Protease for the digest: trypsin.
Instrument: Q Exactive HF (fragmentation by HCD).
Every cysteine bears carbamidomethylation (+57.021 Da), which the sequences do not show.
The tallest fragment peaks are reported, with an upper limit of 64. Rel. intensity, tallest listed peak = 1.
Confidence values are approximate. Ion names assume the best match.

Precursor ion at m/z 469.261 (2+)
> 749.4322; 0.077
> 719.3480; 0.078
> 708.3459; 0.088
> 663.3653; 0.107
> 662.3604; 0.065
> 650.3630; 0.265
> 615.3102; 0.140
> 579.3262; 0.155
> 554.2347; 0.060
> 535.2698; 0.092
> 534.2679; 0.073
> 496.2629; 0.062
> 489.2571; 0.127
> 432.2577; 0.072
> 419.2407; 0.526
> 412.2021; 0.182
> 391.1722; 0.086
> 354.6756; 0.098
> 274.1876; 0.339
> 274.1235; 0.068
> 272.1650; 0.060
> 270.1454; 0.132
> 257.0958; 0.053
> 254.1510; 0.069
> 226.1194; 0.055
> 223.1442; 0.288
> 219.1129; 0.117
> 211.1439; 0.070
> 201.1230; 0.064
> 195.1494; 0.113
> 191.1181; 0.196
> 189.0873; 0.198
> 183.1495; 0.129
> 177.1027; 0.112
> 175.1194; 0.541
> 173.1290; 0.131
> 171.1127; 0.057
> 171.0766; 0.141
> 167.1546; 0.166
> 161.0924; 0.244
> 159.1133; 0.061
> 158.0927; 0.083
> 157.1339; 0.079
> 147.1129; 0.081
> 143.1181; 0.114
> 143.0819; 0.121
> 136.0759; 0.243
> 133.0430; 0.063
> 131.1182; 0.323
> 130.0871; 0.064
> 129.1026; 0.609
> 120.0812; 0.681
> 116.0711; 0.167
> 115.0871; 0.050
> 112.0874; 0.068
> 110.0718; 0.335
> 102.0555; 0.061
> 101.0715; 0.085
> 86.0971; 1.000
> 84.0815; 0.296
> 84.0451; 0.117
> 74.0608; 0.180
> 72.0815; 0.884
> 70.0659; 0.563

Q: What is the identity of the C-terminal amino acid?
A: R (arginine).

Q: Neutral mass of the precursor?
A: A neutral mass of 936.507 Da follows from (m/z − 1.00728) × 2.

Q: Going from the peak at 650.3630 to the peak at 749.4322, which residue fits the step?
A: The residue matching the gap of 99.0692 is valine (V), residue mass 99.0684.

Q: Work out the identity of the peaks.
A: 175.1194 y1 +R | 274.1876 y2 +V | 432.2577 y4 +TG | 579.3262 y5 +F | 650.3630 y6 +A | 749.4322 y7 +V | 189.0873 b2 +TS | 158.0927 y1-17 | 171.0766 b2-18 | 270.1454 b3-18 | 74.0608 a1 | 161.0924 a2 | 72.0815 V immonium | 112.0874 R-17 immonium | 120.0812 F immonium

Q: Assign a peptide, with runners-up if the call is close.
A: TSVAFTGVR
Certainty: confident
Alternative assignments: n/a

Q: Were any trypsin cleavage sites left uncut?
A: Zero missed sites.

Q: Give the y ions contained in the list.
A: y1, y2, y4, y5, y6 and y7.

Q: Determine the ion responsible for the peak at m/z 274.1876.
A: The ion y2 accounts for m/z 274.1876: the last 2 residues (VR), charge 1+.